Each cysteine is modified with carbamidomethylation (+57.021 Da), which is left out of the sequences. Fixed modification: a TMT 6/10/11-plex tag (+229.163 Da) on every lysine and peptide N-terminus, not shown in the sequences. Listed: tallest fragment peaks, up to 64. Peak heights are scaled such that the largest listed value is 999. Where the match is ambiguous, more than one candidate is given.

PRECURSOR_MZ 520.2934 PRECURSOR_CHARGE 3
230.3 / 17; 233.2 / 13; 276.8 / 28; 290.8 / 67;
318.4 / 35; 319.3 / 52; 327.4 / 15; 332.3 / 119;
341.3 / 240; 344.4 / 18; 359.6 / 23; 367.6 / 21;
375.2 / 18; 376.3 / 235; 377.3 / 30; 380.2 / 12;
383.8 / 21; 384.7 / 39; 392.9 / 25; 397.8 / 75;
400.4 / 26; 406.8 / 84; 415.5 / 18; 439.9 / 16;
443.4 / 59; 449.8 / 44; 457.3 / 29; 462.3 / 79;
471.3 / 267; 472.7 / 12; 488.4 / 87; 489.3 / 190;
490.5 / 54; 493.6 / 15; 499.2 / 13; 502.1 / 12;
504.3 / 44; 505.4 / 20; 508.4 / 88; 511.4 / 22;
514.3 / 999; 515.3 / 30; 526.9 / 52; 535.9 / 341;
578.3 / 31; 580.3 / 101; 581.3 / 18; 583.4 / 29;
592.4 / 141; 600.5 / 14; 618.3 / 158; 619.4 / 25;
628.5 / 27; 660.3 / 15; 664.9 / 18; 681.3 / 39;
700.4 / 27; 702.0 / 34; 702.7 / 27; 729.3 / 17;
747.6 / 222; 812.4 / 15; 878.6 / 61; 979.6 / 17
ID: NVHTMEELK (secure, 99%)
Modifications: only the fixed ones; Formula: C62[13C]8H117N15[15N]2O20S; Explained intensity: 72%; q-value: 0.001; Source protein: Ribosome biogenesis protein BRX1 (PAPYR_2940, A0ABQ8USL6); Protein positions: 92-100; Specificity: one end was not made by the enzyme; Order not fixed by the main ion series: N1-V2
Fragment ions: 514.3 is parent-H2O 3+ | 535.9 is b7 2+ | 471.3 is b6 2+ or y2-H2O | 341.3 is b4 2+ | 376.3 is y1 | 747.6 is y4 | 489.3 is y2 | 618.3 is y3 | 592.4 is b8 2+ | 332.3 is b4-H2O 2+ | 580.3 is b3 | 406.8 is b5 2+ | 290.8 is b3 2+ | 878.6 is y5 | 443.4 is b2 | 681.3 is b4 | 377.3 is y1 iso1 | 619.4 is y3 iso1 | 581.3 is b3 iso1

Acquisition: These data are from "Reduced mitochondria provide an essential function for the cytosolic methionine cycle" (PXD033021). Origin (species): Paratrimastix pyriformis. Sample conditions: material: cells; tmt channels: differential centrifugation subcellular fractions (LOPIT). Protease used: trypsin. The mass spectrometer used was Orbitrap Fusion, with CID as the fragmentation method. MS2 resolution: low (0.5 m/z tolerance).